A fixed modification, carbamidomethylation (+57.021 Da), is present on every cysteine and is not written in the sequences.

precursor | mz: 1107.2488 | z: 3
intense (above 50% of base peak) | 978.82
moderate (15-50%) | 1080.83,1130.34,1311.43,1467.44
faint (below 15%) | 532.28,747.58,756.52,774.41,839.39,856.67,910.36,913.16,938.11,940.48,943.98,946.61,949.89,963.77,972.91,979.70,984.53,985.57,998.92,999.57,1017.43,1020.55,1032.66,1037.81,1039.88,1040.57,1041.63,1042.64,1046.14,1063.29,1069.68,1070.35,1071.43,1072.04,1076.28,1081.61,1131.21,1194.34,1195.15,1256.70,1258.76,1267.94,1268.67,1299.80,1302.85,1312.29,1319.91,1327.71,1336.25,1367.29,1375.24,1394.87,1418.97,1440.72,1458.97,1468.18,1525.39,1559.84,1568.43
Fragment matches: 532.28 [y5], 774.41 [y7 +LE], 984.53 [y9 +PL], 1041.63 [y10 +G], 1256.70 [y12 +SQ], 1327.71 [y13 +A], 1440.72 [y14 +L], 856.67 [y16²⁺ +RD], 913.16 [y17²⁺ +L], 963.77 [y18²⁺ +T], 1080.83 [y20²⁺ +YA], 1130.34 [y21²⁺ +V], 1194.34 [y22²⁺ +K], 1267.94 [y23²⁺ +F], 1311.43 [y24²⁺ +S], 1375.24 [y25²⁺ +Q], 1418.97 [y26²⁺ +S], 1467.44 [y27²⁺ +P], 978.82 [y27³⁺], 1568.43 [y29²⁺ +SD], 1046.14 [y29³⁺], 1076.28 [b20²⁺], 972.91 [y27-H2O³⁺ or y27-NH3³⁺], 985.57 [y9 13C], 1042.64 [y10 13C]
First choice: LASDPSQSFKVYATLRDLASQGPLLEAAQSR (prob. 0.99)
Formula: C145H235N41O48
Theoretical neutral mass: 3318.7208 Da
Mass error: +1.1 ppm
Explained intensity: 70%
Bonds covered: 20 of 30
Residues the ladder does not order: L1-A2, S3-D4, Y12-A13, R16-D17, P23-L24, L25-E26, A27-R31

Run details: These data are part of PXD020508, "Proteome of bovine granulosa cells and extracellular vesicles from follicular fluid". The biological source of the sample is Bos taurus. Recorded for this sample: material: granulosa cells; setting: small antral follicles 3-6 mm; extract: SDS-PAGE 10 bands, in-gel trypsin digest. Proteins were subjected to digestion with trypsin. Instrument of acquisition: LTQ Orbitrap Velos. Fragment masses are of low resolution, good to about 0.5 m/z.